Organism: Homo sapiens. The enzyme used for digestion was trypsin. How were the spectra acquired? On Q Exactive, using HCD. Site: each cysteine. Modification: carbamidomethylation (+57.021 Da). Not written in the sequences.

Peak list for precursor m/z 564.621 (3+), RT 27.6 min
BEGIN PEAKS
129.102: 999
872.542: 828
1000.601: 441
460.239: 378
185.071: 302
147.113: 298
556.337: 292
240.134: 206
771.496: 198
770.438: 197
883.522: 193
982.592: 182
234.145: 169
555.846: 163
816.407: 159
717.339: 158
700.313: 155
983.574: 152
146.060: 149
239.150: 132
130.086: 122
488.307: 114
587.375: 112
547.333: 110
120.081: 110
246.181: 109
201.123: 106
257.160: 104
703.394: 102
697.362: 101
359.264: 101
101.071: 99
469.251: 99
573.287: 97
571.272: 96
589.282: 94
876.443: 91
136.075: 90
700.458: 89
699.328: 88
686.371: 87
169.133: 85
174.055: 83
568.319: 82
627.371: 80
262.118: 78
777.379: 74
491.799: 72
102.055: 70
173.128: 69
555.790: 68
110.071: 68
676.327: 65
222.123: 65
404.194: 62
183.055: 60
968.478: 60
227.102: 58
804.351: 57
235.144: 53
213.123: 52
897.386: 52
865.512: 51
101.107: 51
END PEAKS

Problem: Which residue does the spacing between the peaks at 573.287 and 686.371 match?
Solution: The difference is 113.084, which corresponds to leucine or isoleucine (L/I), residue mass 113.084.

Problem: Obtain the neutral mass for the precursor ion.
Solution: 1690.841 Da = 3 × (m/z − 1.00728).

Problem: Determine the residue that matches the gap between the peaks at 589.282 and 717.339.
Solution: Observed difference: 128.057. Matching residue: glutamine (Q). Residue mass: 128.059.

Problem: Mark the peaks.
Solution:
| m/z | ion |
|---|---|
| 101.071 | imm Q |
| 101.107 | imm K |
| 102.055 | imm E |
| 129.102 | y1-H2O+ |
| 130.086 | y1-NH3+ |
| 147.113 | y1+ |
| 173.128 | a2+ |
| 201.123 | b2+ |
| 234.145 | y2+ |
| 460.239 | y4+ |
| 571.272 | y5-H2O+ |
| 573.287 | b5+ |
| 589.282 | y5+ |
| 686.371 | b6+ |
| 699.328 | y6-H2O+ |
| 700.313 | y6-NH3+ |
| 717.339 | y6+ |
| 816.407 | y7+ |
| 876.443 | b7+ |

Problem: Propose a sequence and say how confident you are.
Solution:
1) VTEKDIW[+3.9949]VQEPESK, 90%

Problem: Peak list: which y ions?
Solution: y1, y2, y4, y5, y6 and y7.